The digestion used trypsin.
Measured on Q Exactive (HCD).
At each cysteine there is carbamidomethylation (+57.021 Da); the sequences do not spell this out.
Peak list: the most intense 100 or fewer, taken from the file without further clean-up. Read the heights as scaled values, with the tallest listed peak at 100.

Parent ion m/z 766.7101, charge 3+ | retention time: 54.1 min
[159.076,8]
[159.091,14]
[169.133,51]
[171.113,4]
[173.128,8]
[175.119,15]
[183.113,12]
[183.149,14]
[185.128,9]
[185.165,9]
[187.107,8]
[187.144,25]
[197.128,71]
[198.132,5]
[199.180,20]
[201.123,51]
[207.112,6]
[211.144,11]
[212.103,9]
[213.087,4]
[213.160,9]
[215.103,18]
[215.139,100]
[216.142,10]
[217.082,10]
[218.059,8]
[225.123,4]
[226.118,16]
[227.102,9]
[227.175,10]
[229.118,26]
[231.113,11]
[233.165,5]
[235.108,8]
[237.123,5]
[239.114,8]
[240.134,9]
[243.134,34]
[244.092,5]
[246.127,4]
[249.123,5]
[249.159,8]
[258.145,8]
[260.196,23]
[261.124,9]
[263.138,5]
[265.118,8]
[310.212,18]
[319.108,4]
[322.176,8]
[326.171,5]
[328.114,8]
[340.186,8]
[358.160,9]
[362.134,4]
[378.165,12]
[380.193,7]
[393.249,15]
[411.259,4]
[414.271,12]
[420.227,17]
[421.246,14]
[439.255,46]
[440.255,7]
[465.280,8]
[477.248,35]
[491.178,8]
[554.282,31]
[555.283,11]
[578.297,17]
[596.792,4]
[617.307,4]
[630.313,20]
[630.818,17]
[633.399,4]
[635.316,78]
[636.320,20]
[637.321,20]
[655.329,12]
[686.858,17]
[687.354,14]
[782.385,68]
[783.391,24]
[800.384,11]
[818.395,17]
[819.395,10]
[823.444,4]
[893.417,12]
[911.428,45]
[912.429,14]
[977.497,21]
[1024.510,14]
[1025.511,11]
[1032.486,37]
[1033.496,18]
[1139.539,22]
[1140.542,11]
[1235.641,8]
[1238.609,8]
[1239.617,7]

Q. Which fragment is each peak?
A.
m/z 260.196: y2 +LK
m/z 420.227: y3 +C
m/z 477.248: y4 +G
m/z 578.297: y5 +T
m/z 635.316: y6 +G
m/z 782.385: y7 +F
m/z 911.428: y8 +E
m/z 1024.510: y9 +I
m/z 1139.539: y10 +D
m/z 1238.609: y11 +V
m/z 243.134: b2 +EI
m/z 340.186: b3 +P
m/z 439.255: b4 +V
m/z 617.307: y6-H2O
m/z 893.417: y8-H2O
m/z 225.123: b2-H2O
m/z 322.176: b3-H2O
m/z 421.246: b4-H2O
m/z 215.139: a2
m/z 411.259: a4
m/z 310.212: IPV internal
m/z 319.108: TGC internal
m/z 358.160: IED internal
m/z 378.165: YVD internal
m/z 554.282: PVIED internal
m/z 655.329: PVIEDT internal
m/z 216.142: a2 isotope
m/z 440.255: b4 isotope
m/z 555.283: PVIED internal isotope
m/z 636.320: y6 isotope
m/z 783.391: y7 isotope
m/z 912.429: y8 isotope
m/z 1025.511: y9 isotope
m/z 1140.542: y10 isotope
m/z 1239.617: y11 isotope

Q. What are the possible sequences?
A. EIPVIEDTYVDIEFGTGCLK
Match probability: 0.99